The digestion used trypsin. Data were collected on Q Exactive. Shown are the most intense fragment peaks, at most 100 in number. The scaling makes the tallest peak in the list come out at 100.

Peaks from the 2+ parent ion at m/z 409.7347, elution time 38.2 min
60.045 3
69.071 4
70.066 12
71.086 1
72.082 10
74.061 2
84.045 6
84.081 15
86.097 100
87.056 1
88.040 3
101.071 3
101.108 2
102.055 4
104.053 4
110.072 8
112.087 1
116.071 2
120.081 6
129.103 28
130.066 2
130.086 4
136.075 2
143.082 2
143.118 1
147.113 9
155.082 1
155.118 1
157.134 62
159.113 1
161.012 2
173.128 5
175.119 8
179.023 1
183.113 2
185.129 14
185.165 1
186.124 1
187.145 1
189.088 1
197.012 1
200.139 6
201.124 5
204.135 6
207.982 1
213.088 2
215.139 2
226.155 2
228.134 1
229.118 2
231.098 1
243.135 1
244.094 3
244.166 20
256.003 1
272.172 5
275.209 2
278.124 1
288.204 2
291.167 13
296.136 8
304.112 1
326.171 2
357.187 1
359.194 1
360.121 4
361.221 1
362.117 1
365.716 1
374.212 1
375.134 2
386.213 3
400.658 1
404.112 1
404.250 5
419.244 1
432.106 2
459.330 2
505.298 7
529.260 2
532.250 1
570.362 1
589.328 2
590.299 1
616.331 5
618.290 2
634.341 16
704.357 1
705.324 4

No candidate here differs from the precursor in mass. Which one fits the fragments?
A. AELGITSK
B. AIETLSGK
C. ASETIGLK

AIETLSGK, candidate B. Compare the matched b and y ions: 3 for A, 8 for B and 2 for C.

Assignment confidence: 99%
Labelled peaks: S immonium 60.045, T immonium 74.061, E-H2O immonium 84.045, K-NH3 immonium 84.081, L/I immonium 86.097, K immonium 101.108, E immonium 102.055, y1-H2O 129.103, y1-NH3 130.086, y1 147.113, a2 157.134, internal LS-CO 173.128, internal LS-H2O 183.113, b2 185.129, y2-H2O 186.124, internal TL-CO 187.145, internal LS 201.124, y2 204.135, internal ET-H2O 213.088, internal TL 215.139, internal ET 231.098, internal IE 243.135, y3 291.167, internal TLSG 359.194, y7²⁺ 374.212, y4 404.250, y5 505.298, y6-H2O 616.331, y6 634.341